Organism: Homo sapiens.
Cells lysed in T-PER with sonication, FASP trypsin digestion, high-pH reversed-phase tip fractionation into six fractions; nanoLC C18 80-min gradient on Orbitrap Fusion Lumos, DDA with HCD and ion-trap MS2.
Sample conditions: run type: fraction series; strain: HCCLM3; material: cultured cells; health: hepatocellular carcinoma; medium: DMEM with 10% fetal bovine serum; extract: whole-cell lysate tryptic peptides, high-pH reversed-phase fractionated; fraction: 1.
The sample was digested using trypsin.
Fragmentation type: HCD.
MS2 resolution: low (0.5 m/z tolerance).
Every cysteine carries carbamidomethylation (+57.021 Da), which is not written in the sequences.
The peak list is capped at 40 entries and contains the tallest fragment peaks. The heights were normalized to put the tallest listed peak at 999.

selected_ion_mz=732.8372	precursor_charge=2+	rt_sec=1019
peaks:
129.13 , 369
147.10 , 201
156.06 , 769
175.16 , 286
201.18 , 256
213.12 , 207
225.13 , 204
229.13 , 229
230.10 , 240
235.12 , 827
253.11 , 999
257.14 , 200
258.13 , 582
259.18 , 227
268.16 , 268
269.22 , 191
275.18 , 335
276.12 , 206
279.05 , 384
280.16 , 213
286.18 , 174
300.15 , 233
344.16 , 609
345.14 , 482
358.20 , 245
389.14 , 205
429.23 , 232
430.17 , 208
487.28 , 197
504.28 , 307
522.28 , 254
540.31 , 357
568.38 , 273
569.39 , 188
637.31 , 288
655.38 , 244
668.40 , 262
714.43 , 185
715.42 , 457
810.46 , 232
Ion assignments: y1 +H 156.06; y2 +P 253.11; y8 810.46; y13 2+ 668.40; b5 568.38; b6 +S 655.38; y2-H2O 235.12; b2-H2O 213.12; b3-H2O 300.15; b6-H2O 637.31; a5 540.31
Proposed peptide: ETSLHSPSNTSAPH - strong, 90%
Modified residues: none
Chemical formula: C60H93N19O24
Monoisotopic mass: 1463.6641 Da
Intensity explained: 37%
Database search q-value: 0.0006
Protein: Synaptophysin-like protein 1 (SYPL1, Q16563)